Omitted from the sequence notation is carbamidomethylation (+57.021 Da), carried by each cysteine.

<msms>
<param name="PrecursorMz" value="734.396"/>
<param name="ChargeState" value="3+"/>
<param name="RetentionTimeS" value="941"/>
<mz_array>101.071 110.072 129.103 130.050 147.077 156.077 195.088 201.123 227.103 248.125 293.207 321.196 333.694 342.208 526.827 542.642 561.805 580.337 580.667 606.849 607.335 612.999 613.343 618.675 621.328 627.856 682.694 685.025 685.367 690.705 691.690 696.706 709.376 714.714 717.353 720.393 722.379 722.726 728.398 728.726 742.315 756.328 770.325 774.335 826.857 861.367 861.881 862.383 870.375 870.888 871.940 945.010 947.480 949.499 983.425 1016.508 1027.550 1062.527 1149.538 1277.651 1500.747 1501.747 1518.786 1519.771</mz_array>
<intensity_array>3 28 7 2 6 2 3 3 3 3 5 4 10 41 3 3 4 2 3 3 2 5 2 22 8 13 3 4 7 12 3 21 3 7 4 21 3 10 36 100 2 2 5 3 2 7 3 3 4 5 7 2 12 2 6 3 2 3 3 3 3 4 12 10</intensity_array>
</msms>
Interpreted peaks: 101.071 [Imm-Q]; 333.694 [b5-17^2+]; 342.208 [b5^2+]; 526.827 [b8^2+]; 627.856 [b10^2+]; 728.398 [prec-18^3+]; 728.726 [prec-17^3+]; 947.480 [y8]; 1062.527 [y9]; 1149.538 [y10]; 1277.651 [y11]; 1500.747 [y13-18]; 1501.747 [y13-17]; 1518.786 [y13]
Likeliest peptide: RRRVDQLKSDQSRLDSEL
Posterior probability: 0.90
Elemental formula: C89H157N33O32 | Calculated mass: 2200.1672 Da | Intensity explained: 46% | Backbone bonds with an ion: 5 of 17 | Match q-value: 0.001 | Source protein: Keratin, type II cytoskeletal 1 (KRT1, P04264) | Species: Homo sapiens | Neutral mass: 2200.166 Da

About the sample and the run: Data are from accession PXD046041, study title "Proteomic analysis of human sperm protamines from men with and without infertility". The material is from Homo sapiens. The study assesses protamine isoforms and post-translational modifications in human sperm to find how they differ in infertile men with reduced sperm motility or low sperm count. Sperm from fertile normozoospermic men, infertile asthenozoospermic men and infertile oligoasthenoteratozoospermic men were analysed by top-down and bottom-up LC-MS. These bottom-up runs digest gel-isolated protamine bands with trypsin, chymotrypsin or elastase. Experimental condition: material: sperm; extract: acid-extracted protamines, gel bands of protamine 1 and 2. The protease used was chymotrypsin. Spectra from Orbitrap Fusion Lumos.